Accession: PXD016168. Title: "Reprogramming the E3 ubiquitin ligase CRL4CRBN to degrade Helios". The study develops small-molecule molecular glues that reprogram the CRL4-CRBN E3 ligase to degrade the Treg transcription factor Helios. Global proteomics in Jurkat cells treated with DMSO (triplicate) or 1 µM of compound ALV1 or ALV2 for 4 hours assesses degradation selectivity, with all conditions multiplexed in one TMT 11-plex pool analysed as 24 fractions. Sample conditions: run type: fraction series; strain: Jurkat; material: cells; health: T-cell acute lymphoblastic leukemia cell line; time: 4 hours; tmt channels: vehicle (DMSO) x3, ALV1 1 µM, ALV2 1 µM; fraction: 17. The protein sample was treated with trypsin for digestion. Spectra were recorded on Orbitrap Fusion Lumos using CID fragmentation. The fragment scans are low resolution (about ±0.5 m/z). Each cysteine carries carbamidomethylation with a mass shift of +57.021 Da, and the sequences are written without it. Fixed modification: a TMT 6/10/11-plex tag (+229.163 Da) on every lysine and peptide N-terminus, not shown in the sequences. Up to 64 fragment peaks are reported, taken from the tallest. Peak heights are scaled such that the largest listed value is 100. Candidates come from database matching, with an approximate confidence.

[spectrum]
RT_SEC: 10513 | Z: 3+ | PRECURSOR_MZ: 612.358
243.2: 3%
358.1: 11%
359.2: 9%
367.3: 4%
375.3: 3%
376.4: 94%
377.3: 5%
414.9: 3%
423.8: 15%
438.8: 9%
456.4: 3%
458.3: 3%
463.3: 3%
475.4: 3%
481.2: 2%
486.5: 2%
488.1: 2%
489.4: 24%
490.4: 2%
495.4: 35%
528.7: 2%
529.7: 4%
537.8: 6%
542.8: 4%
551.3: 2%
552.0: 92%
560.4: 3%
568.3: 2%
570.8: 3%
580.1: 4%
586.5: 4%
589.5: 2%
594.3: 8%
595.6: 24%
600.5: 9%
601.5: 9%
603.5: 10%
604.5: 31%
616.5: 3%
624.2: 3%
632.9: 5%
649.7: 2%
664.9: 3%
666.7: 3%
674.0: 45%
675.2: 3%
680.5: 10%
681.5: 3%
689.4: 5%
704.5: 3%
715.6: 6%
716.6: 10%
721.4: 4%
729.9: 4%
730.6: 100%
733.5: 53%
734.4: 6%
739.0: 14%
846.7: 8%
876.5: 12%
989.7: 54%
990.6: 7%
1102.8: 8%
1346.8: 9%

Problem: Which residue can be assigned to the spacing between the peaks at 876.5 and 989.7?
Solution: gap=113.2; residue=leucine or isoleucine (L/I); residue mass=113.1

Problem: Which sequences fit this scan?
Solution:
1. ILTM(ox)DGLIEDIK	99%

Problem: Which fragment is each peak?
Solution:
mz,ion
367.3,y4++
376.4,y1+
377.3,y1+ 13C
423.8,y5++
438.8,b6++
456.4,b2+
486.5,b7-H2O++
489.4,y2+
490.4,y2+ 13C
495.4,b7++
552.0,b8++
586.5,y3-H2O+
604.5,y3+
616.5,b9++
674.0,b10++
704.5,b4+
715.6,y4-H2O+
721.4,b11-H2O++
730.6,b11++
733.5,y4+
734.4,y4+ 13C
846.7,y5+
876.5,b6+
989.7,b7+
990.6,b7+ 13C
1102.8,b8+
1346.8,b10+

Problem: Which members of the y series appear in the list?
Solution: y1, y2, y3, y4 and y5.